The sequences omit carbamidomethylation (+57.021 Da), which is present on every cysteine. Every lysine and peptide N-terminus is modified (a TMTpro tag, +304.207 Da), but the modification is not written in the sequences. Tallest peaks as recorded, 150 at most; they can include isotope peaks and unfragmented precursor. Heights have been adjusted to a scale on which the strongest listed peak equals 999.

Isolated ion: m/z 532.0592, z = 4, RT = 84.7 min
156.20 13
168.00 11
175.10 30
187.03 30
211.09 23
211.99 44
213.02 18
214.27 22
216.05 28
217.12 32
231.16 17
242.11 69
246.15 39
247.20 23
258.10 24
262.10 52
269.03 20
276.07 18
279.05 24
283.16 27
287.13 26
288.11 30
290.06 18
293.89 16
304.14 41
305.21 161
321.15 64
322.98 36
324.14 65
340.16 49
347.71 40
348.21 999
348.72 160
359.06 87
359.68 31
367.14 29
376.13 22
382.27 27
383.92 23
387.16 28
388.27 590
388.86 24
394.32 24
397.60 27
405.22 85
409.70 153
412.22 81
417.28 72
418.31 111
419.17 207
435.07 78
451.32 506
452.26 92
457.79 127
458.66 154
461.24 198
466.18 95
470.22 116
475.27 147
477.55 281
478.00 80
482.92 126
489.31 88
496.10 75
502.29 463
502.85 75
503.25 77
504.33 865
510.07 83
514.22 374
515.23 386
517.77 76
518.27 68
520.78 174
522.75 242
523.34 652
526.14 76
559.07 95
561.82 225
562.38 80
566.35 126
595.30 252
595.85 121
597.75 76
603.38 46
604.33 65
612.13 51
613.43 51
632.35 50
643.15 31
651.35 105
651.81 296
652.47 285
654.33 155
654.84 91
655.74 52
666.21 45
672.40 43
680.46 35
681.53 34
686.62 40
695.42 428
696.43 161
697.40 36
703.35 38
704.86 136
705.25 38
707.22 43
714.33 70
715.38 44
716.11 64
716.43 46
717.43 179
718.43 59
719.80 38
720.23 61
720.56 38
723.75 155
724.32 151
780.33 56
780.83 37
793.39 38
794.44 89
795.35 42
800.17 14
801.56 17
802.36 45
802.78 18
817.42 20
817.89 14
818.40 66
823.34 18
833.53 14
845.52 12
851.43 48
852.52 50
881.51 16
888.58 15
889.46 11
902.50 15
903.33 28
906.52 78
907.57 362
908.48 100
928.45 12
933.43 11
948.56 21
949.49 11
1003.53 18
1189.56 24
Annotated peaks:
451.32  y1 +K
695.42  y3 +PF
348.21  y3++
412.22  y4++ +Q
561.82  y7++ +GEI
654.33  y9++ +NA
704.86  y10++ +T
418.31  b1 +I
604.33  b3 +DA
717.43  b4 +I
818.40  b5 +T
1003.53  b7 +NA
502.29  b7++
1189.56  b9 +GE
595.30  b9++
651.81  b10++ +I
515.23  b2-H2O
452.26  y1 isotope
696.43  y3 isotope
718.43  b4 isotope
Peptide matches:
1. IDAITNAGEIQPFK - near certain
Molecular formula: C84[13C]14H159N19[15N]4O28
Calculated mass: 2124.2076 Da
Mass error: +0.0 ppm
Cleavages seen: 9 of 13
Protein match: Putative penicillin acylase (KY5_1558c, A0A291Q500)
Taxon: Streptomyces formicae
Order not fixed by the main ion series: D2-A3, N6-A7, G8-E9, P12-F13

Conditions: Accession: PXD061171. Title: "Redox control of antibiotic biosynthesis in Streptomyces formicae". The sample is from Streptomyces formicae. Experimental condition: material: whole-cell biomass; medium: SFM agar; time: 5 days growth. Proteins were digested with trypsin. Acquired on Orbitrap Eclipse with CID. MS2 resolution: low (0.5 m/z tolerance).